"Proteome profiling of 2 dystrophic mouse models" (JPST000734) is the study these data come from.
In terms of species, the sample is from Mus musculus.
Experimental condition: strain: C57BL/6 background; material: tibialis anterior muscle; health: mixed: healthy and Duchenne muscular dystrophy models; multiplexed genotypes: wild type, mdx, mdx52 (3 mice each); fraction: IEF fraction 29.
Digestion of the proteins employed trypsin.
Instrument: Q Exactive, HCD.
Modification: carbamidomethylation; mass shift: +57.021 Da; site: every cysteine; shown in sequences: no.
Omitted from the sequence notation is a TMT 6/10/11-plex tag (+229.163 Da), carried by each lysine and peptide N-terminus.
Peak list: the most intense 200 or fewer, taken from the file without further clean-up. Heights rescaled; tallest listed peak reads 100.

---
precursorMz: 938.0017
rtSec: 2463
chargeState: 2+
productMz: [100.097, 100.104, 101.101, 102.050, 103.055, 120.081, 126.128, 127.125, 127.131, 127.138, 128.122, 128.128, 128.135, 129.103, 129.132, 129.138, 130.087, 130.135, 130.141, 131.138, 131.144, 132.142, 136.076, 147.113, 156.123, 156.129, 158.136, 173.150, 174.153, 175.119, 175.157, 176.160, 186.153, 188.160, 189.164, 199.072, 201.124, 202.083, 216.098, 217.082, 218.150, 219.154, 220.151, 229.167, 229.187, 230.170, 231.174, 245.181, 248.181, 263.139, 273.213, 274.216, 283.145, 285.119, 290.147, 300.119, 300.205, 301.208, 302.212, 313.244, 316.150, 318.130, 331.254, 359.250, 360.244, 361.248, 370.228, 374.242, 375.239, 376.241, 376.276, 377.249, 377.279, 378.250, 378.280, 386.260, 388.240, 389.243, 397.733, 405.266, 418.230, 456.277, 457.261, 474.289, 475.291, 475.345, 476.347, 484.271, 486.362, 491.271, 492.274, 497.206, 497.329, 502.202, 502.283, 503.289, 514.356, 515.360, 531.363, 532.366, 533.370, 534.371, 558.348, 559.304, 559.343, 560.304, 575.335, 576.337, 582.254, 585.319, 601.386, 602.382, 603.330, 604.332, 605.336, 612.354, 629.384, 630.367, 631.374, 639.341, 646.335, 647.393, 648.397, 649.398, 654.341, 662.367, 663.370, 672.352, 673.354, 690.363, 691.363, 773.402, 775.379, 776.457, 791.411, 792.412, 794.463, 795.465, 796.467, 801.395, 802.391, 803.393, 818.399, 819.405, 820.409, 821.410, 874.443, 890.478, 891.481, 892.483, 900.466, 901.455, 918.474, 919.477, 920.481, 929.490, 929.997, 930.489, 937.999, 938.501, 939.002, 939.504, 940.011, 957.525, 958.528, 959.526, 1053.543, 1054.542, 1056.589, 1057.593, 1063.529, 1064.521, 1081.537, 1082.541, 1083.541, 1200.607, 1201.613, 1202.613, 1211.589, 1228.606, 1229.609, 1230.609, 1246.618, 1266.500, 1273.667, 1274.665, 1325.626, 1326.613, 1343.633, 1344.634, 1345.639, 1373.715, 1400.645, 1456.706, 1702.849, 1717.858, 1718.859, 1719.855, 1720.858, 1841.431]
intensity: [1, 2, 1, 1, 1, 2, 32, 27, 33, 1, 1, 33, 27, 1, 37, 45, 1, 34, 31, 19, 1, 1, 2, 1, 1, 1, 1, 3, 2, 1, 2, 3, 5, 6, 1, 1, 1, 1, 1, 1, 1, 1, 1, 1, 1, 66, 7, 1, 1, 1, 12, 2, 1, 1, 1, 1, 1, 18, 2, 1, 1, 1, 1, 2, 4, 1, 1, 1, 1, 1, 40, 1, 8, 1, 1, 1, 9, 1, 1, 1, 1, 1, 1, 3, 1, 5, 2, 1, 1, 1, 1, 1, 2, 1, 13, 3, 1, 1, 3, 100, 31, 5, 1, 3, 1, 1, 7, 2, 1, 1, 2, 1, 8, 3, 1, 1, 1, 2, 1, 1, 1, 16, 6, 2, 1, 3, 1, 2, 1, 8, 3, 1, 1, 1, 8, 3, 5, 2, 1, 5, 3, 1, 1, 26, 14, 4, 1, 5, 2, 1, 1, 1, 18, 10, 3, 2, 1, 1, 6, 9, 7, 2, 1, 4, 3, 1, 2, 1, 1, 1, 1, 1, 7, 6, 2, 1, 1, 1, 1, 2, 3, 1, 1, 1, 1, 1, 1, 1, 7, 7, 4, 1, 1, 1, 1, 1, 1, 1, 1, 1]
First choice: ASNTSEVYFDGVK
Estimated confidence: confident, 99%
Modified residues: only the fixed ones
Intensity explained: 92%
Bonds covered: 12 of 12
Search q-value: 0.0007
Matched peaks: 532.366 (y3) | 230.170 (whole tag) | 129.138 (reporter) | 376.276 (y1) | 129.132 (reporter) | 130.135 (reporter) | 128.128 (reporter) | 127.131 (reporter) | 126.128 (reporter) | 533.370 (y3 isotope) | 130.141 (reporter) | 127.125 (reporter) | 128.135 (reporter) | 819.405 (b6) | 131.138 (reporter) | 918.474 (b7) | 301.208 (b1) | 647.393 (y4) | 820.409 (b6 isotope) | 502.283 (b3) | 273.213 (a1) | 919.477 (b7 isotope) | 388.240 (b2) | 938.501 (parent²⁺ isotope) | 603.330 (b4) | 377.279 (y1 isotope) | 791.411 (a6) | 690.363 (b5) | 575.335 (a4) | 1344.634 (b10 isotope) | 231.174 (whole tag isotope) | 1081.537 (b8) | 939.002 (parent²⁺ 2nd isotope) | 1343.633 (b10) | 1082.541 (b8 isotope) | 937.999 (parent²⁺) | 648.397 (y4 isotope) | 890.478 (a7) | 534.371 (y3 2nd isotope) | 475.345 (y2) | 794.463 (y5) | 801.395 (b6-H2O) | 957.525 (y6) | 821.410 (b6 2nd isotope) | 360.244 (a2) | 1345.639 (b10 2nd isotope) | 503.289 (b3 isotope) | 920.481 (b7 2nd isotope) | 958.528 (y6 isotope) | 662.367 (a5) | 474.289 (a3) | 802.391 (b6-H2O isotope) | 691.363 (b5 isotope) | 792.412 (a6 isotope) | 604.332 (b4 isotope) | 891.481 (a7 isotope) | 795.465 (y5 isotope) | 939.504 (parent²⁺ 3rd isotope) | 302.212 (b1 isotope) | 672.352 (b5-H2O) | 630.367 (y4-NH3) | 136.076 (imm. Y) | 1053.543 (a8) | 359.250 (y1-NH3) | 274.216 (a1 isotope) | 929.490 (parent-NH3²⁺) | 576.337 (a4 isotope) | 649.398 (y4 2nd isotope) | 120.081 (imm. F) | 1228.606 (b9) | 476.347 (y2 isotope) | 1083.541 (b8 2nd isotope) | 1326.613 (b10-NH3) | 514.356 (y3-H2O) | 1054.542 (a8 isotope) | 475.291 (a3 isotope) | 1056.589 (y7) | 389.243 (b2 isotope) | 900.466 (b7-H2O) | 629.384 (y4-H2O) | 316.150 (internal-SEV) | 484.271 (b3-H2O) | 378.280 (y1 2nd isotope) | 796.467 (y5 2nd isotope) | 1063.529 (b8-H2O) | 131.144 (reporter) | 585.319 (b4-H2O) | 1200.607 (a9) | 929.997 (parent-NH3²⁺ isotope) | 901.455 (b7-NH3) | 263.139 (internal-VY) | 1057.593 (y7 isotope) | 673.354 (b5-H2O isotope) | 132.142 (reporter isotope) | 199.072 (internal-SE-H2O) | 217.082 (internal-SE) | 892.483 (a7 2nd isotope) | 1325.626 (b10-H2O) | 631.374 (y4-NH3 isotope) | 1400.645 (b11) | 663.370 (a5 isotope) | 776.457 (y5-H2O) | 370.228 (b2-H2O) | 803.393 (b6-H2O 2nd isotope) | 127.138 (reporter) | 128.122 (reporter) | 1211.589 (b9-NH3) | 1373.715 (y10) | 959.526 (y6 2nd isotope) | 361.248 (a2 isotope) | 300.119 (internal-TSE-H2O) | 216.098 (internal-NT) | 318.130 (internal-TSE) | 605.336 (b4 2nd isotope) | 202.083 (internal-SN) | 515.360 (y3-H2O isotope)